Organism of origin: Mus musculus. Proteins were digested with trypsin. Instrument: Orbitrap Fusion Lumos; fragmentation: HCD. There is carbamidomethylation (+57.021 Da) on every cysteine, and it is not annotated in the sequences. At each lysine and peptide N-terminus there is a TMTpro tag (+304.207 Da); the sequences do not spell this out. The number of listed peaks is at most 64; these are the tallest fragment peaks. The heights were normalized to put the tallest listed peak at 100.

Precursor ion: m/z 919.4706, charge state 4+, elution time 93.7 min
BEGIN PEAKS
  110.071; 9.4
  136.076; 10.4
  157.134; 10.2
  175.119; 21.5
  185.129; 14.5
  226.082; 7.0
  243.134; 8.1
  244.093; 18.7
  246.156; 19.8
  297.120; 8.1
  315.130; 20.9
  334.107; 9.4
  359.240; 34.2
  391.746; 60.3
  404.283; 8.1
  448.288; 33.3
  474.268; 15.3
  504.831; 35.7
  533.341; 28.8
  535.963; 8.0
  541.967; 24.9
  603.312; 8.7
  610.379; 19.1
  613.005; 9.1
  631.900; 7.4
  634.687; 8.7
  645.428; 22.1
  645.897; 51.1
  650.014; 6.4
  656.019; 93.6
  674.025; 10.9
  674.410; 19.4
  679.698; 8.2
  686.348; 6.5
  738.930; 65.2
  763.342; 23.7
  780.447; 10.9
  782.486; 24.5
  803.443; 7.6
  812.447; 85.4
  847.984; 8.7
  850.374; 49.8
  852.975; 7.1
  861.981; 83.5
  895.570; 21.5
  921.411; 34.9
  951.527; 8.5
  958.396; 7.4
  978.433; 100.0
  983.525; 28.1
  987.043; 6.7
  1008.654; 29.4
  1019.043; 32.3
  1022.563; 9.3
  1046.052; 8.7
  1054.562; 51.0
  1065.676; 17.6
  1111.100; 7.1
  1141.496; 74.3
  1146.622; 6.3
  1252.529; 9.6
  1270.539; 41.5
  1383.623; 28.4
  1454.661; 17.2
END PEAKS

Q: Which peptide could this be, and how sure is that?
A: VLGAHILGPGAGEM[+15.9949]VNEAALALEYGASCEDIAR
Estimated confidence: very strong
Other candidates: -

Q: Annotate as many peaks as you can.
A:
- y1 +R, 175.12
- y2 +A, 246.16
- y3 +I, 359.24
- y4 +D, 474.27
- y5 +E, 603.31
- y6 +C, 763.34
- y7 +S, 850.37
- y8 +A, 921.41
- y9 +G, 978.43
- y10 +Y, 1141.50
- y11 +E, 1270.54
- y12 +L, 1383.62
- y13 +A, 1454.66
- b1 +V, 404.28
- b4 +LGA, 645.43
- b5 +H, 782.49
- b5 2+, 391.75
- b6 +I, 895.57
- b6 2+, 448.29
- b7 +L, 1008.65
- b7 2+, 504.83
- b8 +G, 1065.68
- b8 2+, 533.34
- b10 2+ +PG, 610.38
- b11 2+ +A, 645.90
- b12 2+ +G, 674.41
- b13 2+ +E, 738.93
- b14 2+ +M[+15.9949], 812.45
- b15 2+ +V, 861.98
- b17 2+ +NE, 983.53
- b18 2+ +A, 1019.04
- b19 2+ +A, 1054.56
- b20 2+ +L, 1111.10
- b21 2+ +A, 1146.62
- y11-H2O, 1252.53
- b14-H2O 2+, 803.44
- b15-H2O 2+, 852.98
- b19-NH3 2+, 1046.05
- int(AL-CO), 157.13
- int(AL), 185.13
- int(NE-H2O), 226.08
- int(LE), 243.13
- int(NE), 244.09
- int(NEA-H2O), 297.12
- int(NEA), 315.13
- int(GEM[+15.9949]), 334.11
- Imm-H, 110.07
- Imm-Y, 136.08

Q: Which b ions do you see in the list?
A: b1, b4, b5, b6, b7, b8, b10, b11, b12, b13, b14, b15, b17, b18, b19, b20 and b21.